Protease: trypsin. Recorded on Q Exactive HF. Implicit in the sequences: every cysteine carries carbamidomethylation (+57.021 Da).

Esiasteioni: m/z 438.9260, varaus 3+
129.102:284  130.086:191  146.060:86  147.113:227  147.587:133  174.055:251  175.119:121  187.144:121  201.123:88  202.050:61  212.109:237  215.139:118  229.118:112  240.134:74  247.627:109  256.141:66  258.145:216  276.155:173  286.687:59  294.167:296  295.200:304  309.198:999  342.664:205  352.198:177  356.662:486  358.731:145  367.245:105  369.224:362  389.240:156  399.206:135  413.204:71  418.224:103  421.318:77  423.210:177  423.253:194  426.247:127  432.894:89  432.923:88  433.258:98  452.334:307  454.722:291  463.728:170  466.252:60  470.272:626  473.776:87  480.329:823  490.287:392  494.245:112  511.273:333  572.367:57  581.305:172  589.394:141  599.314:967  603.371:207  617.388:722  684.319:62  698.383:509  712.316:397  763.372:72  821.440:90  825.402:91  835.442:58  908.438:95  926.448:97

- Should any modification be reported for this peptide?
  None.

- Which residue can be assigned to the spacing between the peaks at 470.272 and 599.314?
  The gap comes to 129.042. The residue that fits is glutamate (E), residue mass 129.043.

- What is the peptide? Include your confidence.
  RPLLHVETPPR (prob. 99%)

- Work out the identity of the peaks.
  175.12 = y1+ | 201.12 = internal-VE-CO | 229.12 = internal-VE | 309.20 = b5++ | 352.20 = y3-NH3+ | 358.73 = b6++ | 367.25 = b3+ | 369.22 = y3+ | 418.22 = y7++ | 423.25 = b7++ | 432.92 = precursor-H2O+++ | 433.26 = precursor-H2O+++ isotope | 452.33 = a4+ | 466.25 = y8-NH3++ | 470.27 = y4+ | 473.78 = b8++ | 480.33 = b4+ | 581.31 = y5-H2O+ | 589.39 = a5+ | 599.31 = y5+ | 617.39 = b5+ | 698.38 = y6+ | 835.44 = y7+